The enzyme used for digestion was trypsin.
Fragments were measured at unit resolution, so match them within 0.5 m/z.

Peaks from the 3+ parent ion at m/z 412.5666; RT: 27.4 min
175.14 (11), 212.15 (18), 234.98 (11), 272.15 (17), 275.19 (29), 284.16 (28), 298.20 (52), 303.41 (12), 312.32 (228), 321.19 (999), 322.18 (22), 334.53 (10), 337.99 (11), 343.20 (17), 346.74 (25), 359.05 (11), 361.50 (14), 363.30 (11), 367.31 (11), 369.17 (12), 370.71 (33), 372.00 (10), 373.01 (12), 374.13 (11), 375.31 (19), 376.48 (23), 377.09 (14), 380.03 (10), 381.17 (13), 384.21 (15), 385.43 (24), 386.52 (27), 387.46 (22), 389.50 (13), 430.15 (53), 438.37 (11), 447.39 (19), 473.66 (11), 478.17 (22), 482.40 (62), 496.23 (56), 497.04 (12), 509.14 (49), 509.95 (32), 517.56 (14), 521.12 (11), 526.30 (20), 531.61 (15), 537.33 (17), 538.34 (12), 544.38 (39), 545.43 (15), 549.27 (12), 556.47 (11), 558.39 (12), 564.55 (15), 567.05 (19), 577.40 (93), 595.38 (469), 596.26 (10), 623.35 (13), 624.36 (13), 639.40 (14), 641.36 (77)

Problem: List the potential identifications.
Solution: ERPLVPNSAPR - very high

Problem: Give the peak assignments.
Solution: [(298.20, "b5^2"), (312.32, "y6-18^2"), (321.19, "y6^2"), (346.74, "b6^2"), (370.71, "y7^2"), (430.15, "y4"), (496.23, "b4"), (497.04, "b4 iso1"), (526.30, "y5-18"), (544.38, "y5"), (545.43, "y5 iso1"), (577.40, "b5-18"), (595.38, "b5"), (596.26, "b5 iso1"), (641.36, "y6")]

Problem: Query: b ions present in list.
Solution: b4, b5 and b6.

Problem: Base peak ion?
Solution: Assignment for m/z 321.19: y6^2, i.e. the last 6 residues (PNSAPR), charge 2+.